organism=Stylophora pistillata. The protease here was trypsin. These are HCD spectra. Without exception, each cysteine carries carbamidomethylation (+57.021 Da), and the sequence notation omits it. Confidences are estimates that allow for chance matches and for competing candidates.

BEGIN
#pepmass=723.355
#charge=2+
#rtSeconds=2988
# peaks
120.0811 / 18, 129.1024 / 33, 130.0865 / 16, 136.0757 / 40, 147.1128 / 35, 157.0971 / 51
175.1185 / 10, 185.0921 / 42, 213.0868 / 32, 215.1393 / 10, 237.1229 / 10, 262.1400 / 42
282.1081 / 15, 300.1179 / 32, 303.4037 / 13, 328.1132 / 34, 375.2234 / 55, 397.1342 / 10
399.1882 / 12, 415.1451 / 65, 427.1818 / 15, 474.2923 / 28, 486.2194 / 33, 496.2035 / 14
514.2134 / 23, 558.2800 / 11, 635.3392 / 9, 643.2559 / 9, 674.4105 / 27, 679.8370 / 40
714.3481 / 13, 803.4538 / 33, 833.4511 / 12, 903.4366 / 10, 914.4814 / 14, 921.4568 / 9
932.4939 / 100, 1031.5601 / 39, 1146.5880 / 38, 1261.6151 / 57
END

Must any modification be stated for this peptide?
Modifications to report: none.

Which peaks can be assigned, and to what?
y1-H2O 129.1024
y1-NH3 130.0865
y1 147.1128
a2 157.0971
b2 185.0921
int(PD) 213.0868
y2 262.1400
b3-H2O 282.1081
b3 300.1179
int(PDD) 328.1132
y3 375.2234
b4-H2O 397.1342
b4 415.1451
int(PDDV) 427.1818
y4 474.2923
a5 486.2194
b5-H2O 496.2035
b5 514.2134
b6 643.2559
y6 674.4105
y12^2 679.8370
prec-H2O^2 714.3481
y7 803.4538
y8-H2O 914.4814
y8 932.4939
y9 1031.5601
y10 1146.5880
y11 1261.6151

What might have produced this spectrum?
1. SPDDVEESIVLDK (0.99)

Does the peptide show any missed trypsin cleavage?
The peptide contains none.